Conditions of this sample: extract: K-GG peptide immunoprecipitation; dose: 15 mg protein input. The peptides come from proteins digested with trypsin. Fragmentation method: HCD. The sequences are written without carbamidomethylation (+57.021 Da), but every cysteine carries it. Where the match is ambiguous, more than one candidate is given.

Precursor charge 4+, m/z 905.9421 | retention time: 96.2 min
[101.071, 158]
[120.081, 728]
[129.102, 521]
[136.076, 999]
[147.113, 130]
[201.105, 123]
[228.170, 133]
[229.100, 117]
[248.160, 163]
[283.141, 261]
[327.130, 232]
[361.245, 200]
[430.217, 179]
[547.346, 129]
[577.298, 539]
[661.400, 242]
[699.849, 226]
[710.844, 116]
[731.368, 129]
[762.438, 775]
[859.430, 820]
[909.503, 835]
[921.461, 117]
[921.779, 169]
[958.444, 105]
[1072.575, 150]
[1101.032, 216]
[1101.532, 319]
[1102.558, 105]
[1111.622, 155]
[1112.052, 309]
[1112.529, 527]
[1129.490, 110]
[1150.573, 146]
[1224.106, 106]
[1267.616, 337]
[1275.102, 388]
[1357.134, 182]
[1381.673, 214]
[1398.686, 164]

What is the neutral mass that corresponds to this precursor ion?
The value is 3619.739 Da, the product of (m/z − 1.00728) and 4.

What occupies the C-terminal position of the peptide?
Lysine (K)

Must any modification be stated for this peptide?
No modification to report.

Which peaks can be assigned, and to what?
147.113 y1; 248.160 y2; 361.245 y3; 547.346 y5; 661.400 y6; 762.438 y7; 909.503 y8; 1072.575 y9; 1398.686 y12; 699.849 y12(2+); 1101.032 y18(2+); 1150.573 y19(2+); 1224.106 y20(2+); 1267.616 y21(2+); 1381.673 y23(2+); 921.461 y23(3+); 228.170 b2; 577.298 b5; 731.368 b7; 859.430 b8; 430.217 b8(2+); 710.844 b13(2+); 1112.052 b19(2+); 1275.102 b22(2+); 129.102 y1-H2O; 201.105 internal PM-CO; 229.100 internal PM; 283.141 internal PGQ; 327.130 internal PND; 101.071 Q immonium; 120.081 F immonium; 136.076 Y immonium; 1101.532 y18(2+) isotope

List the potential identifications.
VKFSDPGQPMSFVLEFHFEPNDYFTNSVLTK
Estimated probability: 0.99

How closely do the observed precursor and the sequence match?
The calculated m/z comes out at 905.9406, for an error of +1.6 ppm.

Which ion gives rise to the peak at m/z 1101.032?
The peak at m/z 1101.032 is the ion y18(2+), which here means the last 18 residues (LEFHFEPNDYFTNSVLTK), charge 2+.

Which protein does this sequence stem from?
Nucleosome assembly protein 1-like 4 (NAP1L4, Q99733), residues 193 to 223.